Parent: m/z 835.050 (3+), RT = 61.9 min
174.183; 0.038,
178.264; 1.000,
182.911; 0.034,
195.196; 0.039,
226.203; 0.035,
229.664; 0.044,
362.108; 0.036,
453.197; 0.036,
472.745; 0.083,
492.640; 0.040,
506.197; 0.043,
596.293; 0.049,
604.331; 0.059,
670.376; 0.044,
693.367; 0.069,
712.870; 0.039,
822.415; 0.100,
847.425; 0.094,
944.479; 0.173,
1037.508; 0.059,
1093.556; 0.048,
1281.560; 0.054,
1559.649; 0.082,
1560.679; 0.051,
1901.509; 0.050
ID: FREFLESQEDYDPGWSLQEK - probable
Modified residues: none
Share of listed intensity explained: 32%
Bond coverage: 7 of 19
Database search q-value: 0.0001
Precursor neutral mass: 2502.128 Da
Residues the ladder does not order: F1-L5, S7-Q8, E9-D10, Y11-D12, G14-W15, S16-K20
Fragment matches: {"604.331": "y5+", "847.425": "y7+", "944.479": "y8+", "472.745": "y8++", "693.367": "b5+", "822.415": "b6+", "1037.508": "b8+", "1281.560": "b10+", "1559.649": "b12+"}

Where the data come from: Experimental condition: organism: Papio (baboon). The digesting enzyme was trypsin. Acquired on Orbitrap Fusion Lumos with HCD.